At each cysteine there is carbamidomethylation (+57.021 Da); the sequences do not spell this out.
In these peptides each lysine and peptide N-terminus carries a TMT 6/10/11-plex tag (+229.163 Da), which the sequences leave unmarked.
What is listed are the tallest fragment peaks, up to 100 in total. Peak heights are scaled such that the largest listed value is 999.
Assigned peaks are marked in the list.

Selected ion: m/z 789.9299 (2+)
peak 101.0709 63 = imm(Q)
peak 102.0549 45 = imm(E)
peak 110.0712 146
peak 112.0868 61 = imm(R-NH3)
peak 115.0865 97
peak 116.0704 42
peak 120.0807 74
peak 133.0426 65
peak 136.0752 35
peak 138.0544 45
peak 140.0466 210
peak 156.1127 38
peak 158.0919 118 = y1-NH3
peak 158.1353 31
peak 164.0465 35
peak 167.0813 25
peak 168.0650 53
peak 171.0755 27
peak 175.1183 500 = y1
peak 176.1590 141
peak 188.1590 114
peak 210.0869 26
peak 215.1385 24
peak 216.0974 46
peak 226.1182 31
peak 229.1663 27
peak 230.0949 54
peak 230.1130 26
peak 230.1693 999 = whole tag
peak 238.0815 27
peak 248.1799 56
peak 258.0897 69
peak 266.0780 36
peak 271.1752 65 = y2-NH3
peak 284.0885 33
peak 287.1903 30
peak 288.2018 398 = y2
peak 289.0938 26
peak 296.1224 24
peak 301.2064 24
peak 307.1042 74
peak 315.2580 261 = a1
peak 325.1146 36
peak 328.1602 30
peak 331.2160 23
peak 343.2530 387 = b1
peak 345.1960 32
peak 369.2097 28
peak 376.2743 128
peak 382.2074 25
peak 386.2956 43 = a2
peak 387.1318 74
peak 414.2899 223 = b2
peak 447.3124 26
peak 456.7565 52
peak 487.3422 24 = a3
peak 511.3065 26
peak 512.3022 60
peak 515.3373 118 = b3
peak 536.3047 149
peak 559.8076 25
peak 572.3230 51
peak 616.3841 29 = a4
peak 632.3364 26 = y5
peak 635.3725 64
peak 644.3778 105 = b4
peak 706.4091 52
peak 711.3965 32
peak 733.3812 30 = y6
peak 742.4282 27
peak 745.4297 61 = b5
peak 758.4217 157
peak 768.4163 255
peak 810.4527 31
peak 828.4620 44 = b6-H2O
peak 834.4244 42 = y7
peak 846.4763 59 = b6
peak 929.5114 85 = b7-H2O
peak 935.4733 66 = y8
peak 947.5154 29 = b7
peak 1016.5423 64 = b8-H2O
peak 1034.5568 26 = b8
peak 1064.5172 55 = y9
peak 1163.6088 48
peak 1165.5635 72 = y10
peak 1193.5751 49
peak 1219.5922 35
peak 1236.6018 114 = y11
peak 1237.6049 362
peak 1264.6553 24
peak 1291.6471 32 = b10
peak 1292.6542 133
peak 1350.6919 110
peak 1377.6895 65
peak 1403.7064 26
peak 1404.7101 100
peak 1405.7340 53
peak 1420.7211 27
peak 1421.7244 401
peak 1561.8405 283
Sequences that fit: {"LATETTTSQELR": "99%"}
Calculated mass: 1577.8464 Da
Error: -0.7 ppm
Explained intensity: 46%
Backbone bonds with an ion: 10 of 11
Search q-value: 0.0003
From protein: Pre-mRNA-splicing regulator WTAP (NEMVEDRAFT_v1g239782, A7RPH4)
Position in protein: 251-262
Organism: Nematostella vectensis
Order not shown by the fragments: Q9-E10

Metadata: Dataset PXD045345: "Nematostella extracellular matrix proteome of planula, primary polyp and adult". In terms of species, the sample is from Nematostella vectensis. Proteins were subjected to digestion with trypsin. For these measurements the instrument was Q Exactive.